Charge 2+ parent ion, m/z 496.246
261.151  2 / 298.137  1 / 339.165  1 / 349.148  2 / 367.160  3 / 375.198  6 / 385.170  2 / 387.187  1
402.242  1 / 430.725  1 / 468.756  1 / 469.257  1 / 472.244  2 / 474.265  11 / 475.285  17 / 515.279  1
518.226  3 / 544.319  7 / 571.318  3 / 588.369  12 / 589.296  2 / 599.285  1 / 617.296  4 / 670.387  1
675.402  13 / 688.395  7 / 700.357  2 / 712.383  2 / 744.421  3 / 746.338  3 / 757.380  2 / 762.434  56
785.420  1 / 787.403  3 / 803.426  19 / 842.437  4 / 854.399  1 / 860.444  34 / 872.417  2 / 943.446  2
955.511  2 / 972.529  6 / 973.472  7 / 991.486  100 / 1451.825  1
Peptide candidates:
- MGDK(hib)VEAR: 90%
Mods: hydroxyisobutyrylation on K4
Intensity explained: 56%
Cleavages seen: 6 of 7
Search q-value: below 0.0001
Order not shown by the fragments: A7-R8
Fragment matches:
375.198,y3
387.187,int(GDK(hib))
430.725,y7 2+
474.265,y4
518.226,b4
589.296,a5
599.285,b5-H2O
617.296,b5
670.387,y5-H2O
688.395,y5
746.338,b6
785.420,y6-H2O
803.426,y6
842.437,y7-H2O
860.444,y7
991.486,parent

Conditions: Organism: Mus musculus. Conditions of this sample: material: kidney. Protease: trypsin. MS/MS acquired on timsTOF Pro. Fragments with a clear isotope pattern were recalculated as singly charged ions.